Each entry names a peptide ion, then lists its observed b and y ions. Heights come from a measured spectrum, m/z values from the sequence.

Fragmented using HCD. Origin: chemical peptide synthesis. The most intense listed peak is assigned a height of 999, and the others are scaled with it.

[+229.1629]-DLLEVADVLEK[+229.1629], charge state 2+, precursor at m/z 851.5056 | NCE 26
345.197=666 (b1)
376.276=833 (y1)
458.281=500 (b2)
505.318=500 (y2)
571.365=666 (b3)
618.402=500 (y3)
700.408=833 (b4)
717.471=999 (y4)
799.476=666 (b5)
832.498=333 (y5)
870.513=333 (b6)
903.535=500 (y6)
985.540=500 (b7)
1002.603=333 (y7)
1084.609=166 (b8)
1131.646=333 (y8)
1326.735=166 (b10)

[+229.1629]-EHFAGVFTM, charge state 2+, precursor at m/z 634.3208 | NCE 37
150.058=90 (y1)
251.106=160 (y2)
357.692=240 (b4(2+))
359.213=90 (b1)
386.203=999 (b5(2+))
435.737=90 (b6(2+))
496.272=519 (b2)
643.340=210 (b3)
714.377=200 (b4)
771.399=649 (b5)
870.467=290 (b6)
1017.536=50 (b7)

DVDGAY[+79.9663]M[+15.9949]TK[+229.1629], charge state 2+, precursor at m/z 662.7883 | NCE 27
215.103=150 (b2)
330.130=80 (b3)
376.276=330 (y1)
387.151=70 (b4)
434.198=90 (y4(2+))
458.188=150 (b5)
469.716=220 (y5(2+))
477.323=370 (y2)
498.227=569 (y6(2+))
555.741=999 (y7(2+))
624.359=380 (y3)
701.218=120 (b6)
867.388=539 (y4)
938.426=130 (y5)
995.447=130 (y6)

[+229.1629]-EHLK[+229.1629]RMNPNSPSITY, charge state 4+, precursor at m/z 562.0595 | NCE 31
182.081=380 (y1)
283.129=290 (y2)
359.213=10 (b1)
456.604=10 (b7(3+))
526.969=40 (b9(3+))
555.980=150 (b10(3+))
588.331=60 (b11(3+))
609.356=20 (b3)
617.342=999 (b12(3+))
655.036=440 (b13(3+))
684.403=20 (b7(2+))
688.719=250 (b14(3+))
789.951=10 (b9(2+))
833.467=50 (b10(2+))
925.509=240 (b12(2+))
982.051=40 (b13(2+))

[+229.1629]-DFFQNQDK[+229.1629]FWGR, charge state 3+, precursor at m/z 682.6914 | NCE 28
345.197=125 (b1)
461.777=999 (y5(2+))
851.439=125 (y11(2+))
1124.521=125 (b7)

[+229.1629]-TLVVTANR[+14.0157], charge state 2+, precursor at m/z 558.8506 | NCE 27
189.135=999 (y1)
331.218=859 (b1)
444.302=619 (b2)
475.262=210 (y4)
543.370=739 (b3)
574.331=719 (y5)
642.439=609 (b4)
673.399=679 (y6)
743.486=440 (b5)
786.483=659 (y7)
814.524=180 (b6)
928.567=599 (b7)